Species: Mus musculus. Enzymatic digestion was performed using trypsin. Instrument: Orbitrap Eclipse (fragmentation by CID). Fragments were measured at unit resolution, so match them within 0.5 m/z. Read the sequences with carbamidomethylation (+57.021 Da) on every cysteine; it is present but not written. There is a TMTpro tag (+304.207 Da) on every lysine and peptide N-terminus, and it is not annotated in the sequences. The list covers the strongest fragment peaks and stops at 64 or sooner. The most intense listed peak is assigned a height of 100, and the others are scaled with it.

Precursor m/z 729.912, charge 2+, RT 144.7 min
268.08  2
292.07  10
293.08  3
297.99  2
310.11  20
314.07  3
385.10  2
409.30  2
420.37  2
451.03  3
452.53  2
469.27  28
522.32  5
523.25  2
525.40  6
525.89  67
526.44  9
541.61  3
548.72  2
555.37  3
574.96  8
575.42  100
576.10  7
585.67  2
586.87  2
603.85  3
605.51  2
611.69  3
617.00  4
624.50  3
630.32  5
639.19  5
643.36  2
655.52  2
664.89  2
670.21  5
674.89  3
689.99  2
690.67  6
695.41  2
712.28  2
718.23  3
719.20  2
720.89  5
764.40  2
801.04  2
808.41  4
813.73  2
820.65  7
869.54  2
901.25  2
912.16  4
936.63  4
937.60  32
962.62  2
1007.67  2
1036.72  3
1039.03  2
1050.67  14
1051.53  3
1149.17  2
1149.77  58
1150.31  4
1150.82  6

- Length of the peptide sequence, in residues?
  Residues: 10.

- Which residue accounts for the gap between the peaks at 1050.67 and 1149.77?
  The distance between the peaks is 99.10, which fits the residue mass of valine (V), 99.07.

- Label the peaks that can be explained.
  310.11 = y2, 409.30 = y3, 522.32 = y4, 936.63 = y8, 624.50 = b3, 808.41 = b5, 937.60 = b6, 1050.67 = b7, 1149.77 = b8, 292.07 = y2-H2O, 1051.53 = b7 M+1

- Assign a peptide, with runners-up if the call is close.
  1) FATLAELVQY (0.98)

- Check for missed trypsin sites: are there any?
  Zero missed sites.